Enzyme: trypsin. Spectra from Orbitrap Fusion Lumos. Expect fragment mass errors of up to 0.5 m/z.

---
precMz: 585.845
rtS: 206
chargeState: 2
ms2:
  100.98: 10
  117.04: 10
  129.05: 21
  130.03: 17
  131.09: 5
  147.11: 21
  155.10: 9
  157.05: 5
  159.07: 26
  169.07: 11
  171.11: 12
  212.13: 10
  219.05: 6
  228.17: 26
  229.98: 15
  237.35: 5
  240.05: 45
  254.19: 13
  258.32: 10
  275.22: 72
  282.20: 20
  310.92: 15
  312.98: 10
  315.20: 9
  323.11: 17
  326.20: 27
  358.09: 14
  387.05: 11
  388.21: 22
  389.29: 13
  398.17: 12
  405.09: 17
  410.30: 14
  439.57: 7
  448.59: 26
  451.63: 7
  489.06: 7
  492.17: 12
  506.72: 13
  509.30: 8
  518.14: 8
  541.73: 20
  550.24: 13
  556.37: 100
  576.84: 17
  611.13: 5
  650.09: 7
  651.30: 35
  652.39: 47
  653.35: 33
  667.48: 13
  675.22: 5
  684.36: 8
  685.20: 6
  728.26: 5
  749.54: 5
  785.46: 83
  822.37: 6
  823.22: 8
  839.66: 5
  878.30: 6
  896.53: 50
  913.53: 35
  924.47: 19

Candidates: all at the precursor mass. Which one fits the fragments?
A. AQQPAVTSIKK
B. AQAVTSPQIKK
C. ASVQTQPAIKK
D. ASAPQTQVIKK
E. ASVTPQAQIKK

Best fit: C
Count of matched b and y ions: 7 for A, 5 for B, 12 for C, 10 for D and 10 for E.

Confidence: very high, 99%
Annotation: y1 = 147.11 | y2 = 275.22 | y3 = 388.21 | y5 = 556.37 | y6 = 684.36 | y7 = 785.46 | y8 = 913.53 | y9²⁺ = 506.72 | y10²⁺ = 550.24 | b2 = 159.07 | b9 = 896.53 | y1-H2O = 129.05 | b3-H2O = 240.05 | p-H2O²⁺ = 576.84